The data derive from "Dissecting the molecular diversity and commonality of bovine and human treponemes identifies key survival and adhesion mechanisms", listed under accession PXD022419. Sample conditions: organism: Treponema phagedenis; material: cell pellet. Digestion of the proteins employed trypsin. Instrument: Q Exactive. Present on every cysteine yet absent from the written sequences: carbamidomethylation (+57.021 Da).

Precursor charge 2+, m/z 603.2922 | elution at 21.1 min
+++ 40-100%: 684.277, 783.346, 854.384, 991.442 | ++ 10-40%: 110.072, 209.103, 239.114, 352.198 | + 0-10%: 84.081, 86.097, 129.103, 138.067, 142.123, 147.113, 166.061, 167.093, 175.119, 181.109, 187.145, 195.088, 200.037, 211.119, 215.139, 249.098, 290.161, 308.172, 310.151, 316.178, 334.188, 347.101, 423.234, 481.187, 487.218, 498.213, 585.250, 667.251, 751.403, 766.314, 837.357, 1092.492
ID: ITHAVGECYR
Estimated confidence: secure
PTMs: only the fixed ones; Precursor error: +3.3 ppm; Intensity explained: 90%; Source protein: Valine--tRNA ligase (valS, A0A0B7H1N8)
Peak annotations:
- 86.10: imm. L/I
- 110.07: imm. H
- 175.12: y1
- 181.11: internal-HA-CO
- 187.15: a2
- 209.10: internal-HA
- 211.12: internal-TH-CO
- 215.14: b2
- 239.11: internal-TH
- 308.17: internal-HAV
- 310.15: internal-THA
- 334.19: b3-H2O
- 347.10: internal-GEC
- 352.20: b3
- 423.23: b4
- 481.19: y3-NH3
- 487.22: y8-H2O 2+
- 498.21: y3
- 667.25: y5-NH3
- 684.28: y5
- 766.31: y6-NH3
- 783.35: y6
- 837.36: y7-NH3
- 854.38: y7
- 991.44: y8
- 1092.49: y9